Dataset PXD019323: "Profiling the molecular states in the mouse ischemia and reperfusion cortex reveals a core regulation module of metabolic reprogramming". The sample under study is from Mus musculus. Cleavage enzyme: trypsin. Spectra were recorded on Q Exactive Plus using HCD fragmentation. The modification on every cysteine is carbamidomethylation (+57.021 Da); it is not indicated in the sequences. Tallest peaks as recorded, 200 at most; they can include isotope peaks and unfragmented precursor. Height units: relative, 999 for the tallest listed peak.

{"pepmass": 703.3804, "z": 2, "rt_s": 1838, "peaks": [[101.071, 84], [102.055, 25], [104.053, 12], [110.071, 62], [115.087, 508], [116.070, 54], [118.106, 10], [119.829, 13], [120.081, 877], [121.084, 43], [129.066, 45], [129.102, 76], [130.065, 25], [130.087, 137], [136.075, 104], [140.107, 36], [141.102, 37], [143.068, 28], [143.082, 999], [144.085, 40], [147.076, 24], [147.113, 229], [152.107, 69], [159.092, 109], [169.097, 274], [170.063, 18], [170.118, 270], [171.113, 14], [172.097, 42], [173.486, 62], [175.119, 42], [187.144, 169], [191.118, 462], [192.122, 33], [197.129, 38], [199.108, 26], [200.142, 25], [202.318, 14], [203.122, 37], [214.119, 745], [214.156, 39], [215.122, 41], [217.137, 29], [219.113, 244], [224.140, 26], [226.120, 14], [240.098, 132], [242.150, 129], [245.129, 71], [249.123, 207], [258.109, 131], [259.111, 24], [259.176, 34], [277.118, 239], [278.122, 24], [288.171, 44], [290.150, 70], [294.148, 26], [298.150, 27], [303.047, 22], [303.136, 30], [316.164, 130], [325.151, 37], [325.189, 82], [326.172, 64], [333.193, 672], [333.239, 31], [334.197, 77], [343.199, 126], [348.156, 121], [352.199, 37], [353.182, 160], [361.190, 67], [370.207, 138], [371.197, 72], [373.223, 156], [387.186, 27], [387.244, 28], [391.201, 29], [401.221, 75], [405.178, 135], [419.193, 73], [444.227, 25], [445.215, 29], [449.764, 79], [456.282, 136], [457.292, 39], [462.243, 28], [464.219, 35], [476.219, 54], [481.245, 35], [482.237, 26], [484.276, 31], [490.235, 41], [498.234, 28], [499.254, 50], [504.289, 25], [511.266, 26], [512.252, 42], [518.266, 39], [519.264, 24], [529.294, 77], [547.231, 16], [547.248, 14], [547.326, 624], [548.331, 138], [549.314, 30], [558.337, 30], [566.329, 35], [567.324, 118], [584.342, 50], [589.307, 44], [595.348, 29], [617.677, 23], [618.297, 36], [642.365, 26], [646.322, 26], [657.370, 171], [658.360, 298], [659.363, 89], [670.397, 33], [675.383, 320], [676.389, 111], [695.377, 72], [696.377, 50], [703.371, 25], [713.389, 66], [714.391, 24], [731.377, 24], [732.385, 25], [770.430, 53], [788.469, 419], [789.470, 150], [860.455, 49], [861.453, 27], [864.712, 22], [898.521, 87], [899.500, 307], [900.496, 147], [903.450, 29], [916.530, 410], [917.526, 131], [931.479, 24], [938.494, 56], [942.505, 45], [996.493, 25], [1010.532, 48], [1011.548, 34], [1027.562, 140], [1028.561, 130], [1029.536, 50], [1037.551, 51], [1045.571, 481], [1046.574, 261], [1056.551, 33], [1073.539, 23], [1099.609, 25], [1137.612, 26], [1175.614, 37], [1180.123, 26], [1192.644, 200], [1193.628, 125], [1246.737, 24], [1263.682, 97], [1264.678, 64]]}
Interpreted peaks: 147.113 [y1], 333.193 [y2], 547.326 [y3], 675.383 [y4], 788.469 [y5], 916.530 [y6], 1045.571 [y7], 1192.644 [y8], 1263.682 [y9], 143.082 [b2], 214.119 [b3], 361.190 [b4], 490.235 [b5], 618.297 [b6], 731.377 [b7], 129.102 [y1-H2O], 130.087 [y1-NH3], 316.164 [y2-NH3], 657.370 [y4-H2O], 658.360 [y4-NH3], 899.500 [y6-NH3], 1027.562 [y7-H2O], 1175.614 [y8-NH3], 1056.551 [b9-NH3], 115.087 [a2], 191.118 [internal-AF-CO], 214.156 [internal-QL-CO], 219.113 [internal-AF], 240.098 [internal-EQ-H2O], 242.150 [internal-QL], 249.123 [internal-FE-CO], 258.109 [internal-EQ], 259.111 [internal-FE-H2O], 277.118 [internal-FE], 290.150 [internal-AAF], 343.199 [internal-QK(hib)], 348.156 [internal-AFE], 370.207 [internal-QLQ], 373.223 [internal-K(hib)W-CO], 401.221 [internal-K(hib)W], 405.178 [internal-FEQ], 419.193 [internal-AAFE], 456.282 [internal-LQK(hib)], 476.219 [internal-AFEQ], 499.254 [internal-EQLQ], 518.266 [internal-FEQL], 584.342 [internal-QLQK(hib)], 642.365 [internal-LQK(hib)W], 101.071 [immonium Q], 102.055 [immonium E], 120.081 [immonium F], 159.092 [immonium W], 121.084 [immonium F isotope], 144.085 [b2 isotope], 192.122 [internal-AF-CO isotope], 215.122 [b3 isotope], 278.122 [internal-FE isotope], 334.197 [y2 isotope], 548.331 [y3 isotope], 659.363 [y4-NH3 isotope], 676.389 [y4 isotope], 789.470 [y5 isotope], 900.496 [y6-NH3 isotope], 917.526 [y6 isotope], 1028.561 [y7-H2O isotope], 1046.574 [y7 isotope], 1264.678 [y9 isotope]
Proposed peptides:
* AAAFEQLQK(hib)WK | fairly high
Molecular formula: C66H100N16O18
Mass error: +4.3 ppm
Explained intensity: 74%
Bond coverage: 9 of 10
Observed mass: 1404.746 Da
Order not fixed by the main ion series: none